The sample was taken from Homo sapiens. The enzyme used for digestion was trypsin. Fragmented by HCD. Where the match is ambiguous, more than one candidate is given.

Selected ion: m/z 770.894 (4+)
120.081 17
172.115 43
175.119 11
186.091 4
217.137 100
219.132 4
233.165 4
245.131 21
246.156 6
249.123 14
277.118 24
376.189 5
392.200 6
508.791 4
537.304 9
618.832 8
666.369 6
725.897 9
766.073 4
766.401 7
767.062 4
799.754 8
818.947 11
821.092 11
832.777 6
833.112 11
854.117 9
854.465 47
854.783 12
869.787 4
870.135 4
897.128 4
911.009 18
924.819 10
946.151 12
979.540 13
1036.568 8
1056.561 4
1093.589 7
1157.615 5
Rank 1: MIFEVM[+15.9949]QNNHIASVTLYGPPRPGSHLR - very high
Monoisotopic mass: 3079.5484 Da
Cleavages seen: 17 of 26
Protein: Phagosome assembly factor 1 (PHAF1, Q9BSU1)
Position in protein: 391-417
Taxon: Homo sapiens
Fragment matches:
120.081 17 imm F
172.115 43 ?
175.119 11 y1
186.091 4 ?
217.137 100 a2
219.132 4 ?
233.165 4 ?
245.131 21 b2
246.156 6 ?
249.123 14 internal-FE-CO
277.118 24 internal-FE
376.189 5 internal-FEV
392.200 6 b3
508.791 4 y9^2
537.304 9 y10^2
618.832 8 y11^2
666.369 6 y6
725.897 9 y13^2
766.073 4 ?
766.401 7 prec-H2O^4
767.062 4 ?
799.754 8 ?
818.947 11 y15^2
821.092 11 y22^3
832.777 6 ?
833.112 11 ?
854.117 9 y23^3
854.465 47 y16^2
854.783 12 ?
869.787 4 ?
870.135 4 ?
897.128 4 y24^3
911.009 18 y17^2
924.819 10 ?
946.151 12 y25^3
979.540 13 y18^2
1036.568 8 y19^2
1056.561 4 y10-NH3
1093.589 7 y20^2
1157.615 5 y21^2